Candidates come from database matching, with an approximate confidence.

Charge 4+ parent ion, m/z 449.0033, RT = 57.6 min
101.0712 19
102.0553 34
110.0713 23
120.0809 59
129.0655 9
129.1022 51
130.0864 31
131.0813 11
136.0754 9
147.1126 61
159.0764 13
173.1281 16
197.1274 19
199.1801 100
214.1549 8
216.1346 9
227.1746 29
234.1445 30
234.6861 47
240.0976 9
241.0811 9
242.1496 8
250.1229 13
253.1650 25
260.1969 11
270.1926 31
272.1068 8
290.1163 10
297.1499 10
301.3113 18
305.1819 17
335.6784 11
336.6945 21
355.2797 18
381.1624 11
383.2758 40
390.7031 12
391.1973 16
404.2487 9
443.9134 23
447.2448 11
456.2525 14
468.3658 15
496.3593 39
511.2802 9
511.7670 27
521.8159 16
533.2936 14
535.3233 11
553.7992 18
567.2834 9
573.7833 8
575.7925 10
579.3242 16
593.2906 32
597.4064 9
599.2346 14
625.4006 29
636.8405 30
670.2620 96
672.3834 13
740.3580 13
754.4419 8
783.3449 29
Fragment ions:
147.1126: y1 +K
234.1445: y2 +S
305.1819: y3 +A
404.2487: y4 +V
533.2936: y5 +E
335.6784: y6++ +H
456.2525: y8++ +LQ
270.1926: b2 +IR
383.2758: b3 +L
496.3593: b4 +L
625.4006: b5 +E
754.4419: b6 +E
129.1022: y1-H2O
130.0864: y1-NH3
216.1346: y2-H2O
390.7031: y7-H2O++
391.1973: y7-NH3++
447.2448: y8-H2O++
511.2802: y9-H2O++
511.7670: y9-NH3++
575.7925: y10-H2O++
253.1650: b2-NH3
355.2797: a3
468.3658: a4
597.4064: a5
101.0712: immonium Q
102.0553: immonium E
110.0713: immonium H
Best hit: IRLLEEQLQHEVASK
Estimated confidence: very high
Error: -0.1 ppm
Explained intensity: 44%
Taxon: Mus musculus
Neutral mass: 1791.984 Da
Order not shown by the fragments: I1-R2, L8-Q9

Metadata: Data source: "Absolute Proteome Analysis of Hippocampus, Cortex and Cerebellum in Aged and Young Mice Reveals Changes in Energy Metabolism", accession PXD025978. Sample origin: Mus musculus. Experimental condition: strain: C57BL/10J; extract: SDS lysate, MED FASP LysC and trypsin digest. Peptides were produced with trypsin as the protease. Fragmentation: HCD; instrument: Q Exactive HF.